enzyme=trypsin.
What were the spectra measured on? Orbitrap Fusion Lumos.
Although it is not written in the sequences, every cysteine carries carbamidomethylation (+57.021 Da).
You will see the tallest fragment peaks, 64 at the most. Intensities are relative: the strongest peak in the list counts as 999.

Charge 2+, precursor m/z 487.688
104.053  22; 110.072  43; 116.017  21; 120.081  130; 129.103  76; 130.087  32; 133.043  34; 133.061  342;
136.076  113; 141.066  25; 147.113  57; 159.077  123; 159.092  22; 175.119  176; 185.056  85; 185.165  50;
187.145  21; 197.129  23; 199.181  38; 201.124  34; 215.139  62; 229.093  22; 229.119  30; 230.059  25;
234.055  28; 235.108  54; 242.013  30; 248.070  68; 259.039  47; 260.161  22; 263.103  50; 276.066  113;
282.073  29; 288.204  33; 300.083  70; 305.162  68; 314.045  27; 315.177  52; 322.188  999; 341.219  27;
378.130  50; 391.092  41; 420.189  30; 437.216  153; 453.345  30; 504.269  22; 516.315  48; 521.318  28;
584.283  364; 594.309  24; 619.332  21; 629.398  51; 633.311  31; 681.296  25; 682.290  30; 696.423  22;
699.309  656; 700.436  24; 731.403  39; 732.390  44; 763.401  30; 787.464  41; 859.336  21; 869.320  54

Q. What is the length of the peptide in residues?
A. Residues: 7.

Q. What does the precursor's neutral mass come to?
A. (m/z − 1.00728) × 2 = 973.361 Da.

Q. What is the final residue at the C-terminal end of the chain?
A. The residue is arginine (R).

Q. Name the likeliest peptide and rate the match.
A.
#1 DCDFDFR	99%

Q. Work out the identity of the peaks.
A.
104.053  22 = n/a; 110.072  43 = n/a; 116.017  21 = n/a; 120.081  130 = imm. F; 129.103  76 = n/a; 130.087  32 = n/a; 133.043  34 = imm. C(cam); 133.061  342 = n/a;
136.076  113 = n/a; 141.066  25 = n/a; 147.113  57 = n/a; 159.077  123 = n/a; 159.092  22 = n/a; 175.119  176 = y1; 185.056  85 = n/a; 185.165  50 = n/a;
187.145  21 = n/a; 197.129  23 = n/a; 199.181  38 = n/a; 201.124  34 = n/a; 215.139  62 = n/a; 229.093  22 = n/a; 229.119  30 = n/a; 230.059  25 = n/a;
234.055  28 = n/a; 235.108  54 = internal DF-CO; 242.013  30 = n/a; 248.070  68 = a2; 259.039  47 = n/a; 260.161  22 = n/a; 263.103  50 = internal DF; 276.066  113 = b2;
282.073  29 = n/a; 288.204  33 = n/a; 300.083  70 = n/a; 305.162  68 = y2-NH3; 314.045  27 = n/a; 315.177  52 = n/a; 322.188  999 = y2; 341.219  27 = n/a;
378.130  50 = internal DFD; 391.092  41 = b3; 420.189  30 = y3-NH3; 437.216  153 = y3; 453.345  30 = n/a; 504.269  22 = n/a; 516.315  48 = n/a; 521.318  28 = n/a;
584.283  364 = y4; 594.309  24 = n/a; 619.332  21 = n/a; 629.398  51 = n/a; 633.311  31 = n/a; 681.296  25 = y5-H2O; 682.290  30 = y5-NH3; 696.423  22 = n/a;
699.309  656 = y5; 700.436  24 = n/a; 731.403  39 = n/a; 732.390  44 = n/a; 763.401  30 = n/a; 787.464  41 = n/a; 859.336  21 = y6; 869.320  54 = n/a

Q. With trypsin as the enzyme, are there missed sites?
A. There are none.

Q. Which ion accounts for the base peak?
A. The ion y2 accounts for m/z 322.188: the last 2 residues (FR), charge 1+.

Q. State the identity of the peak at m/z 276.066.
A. m/z 276.066: b2, the first 2 residues (DC), charge 1+.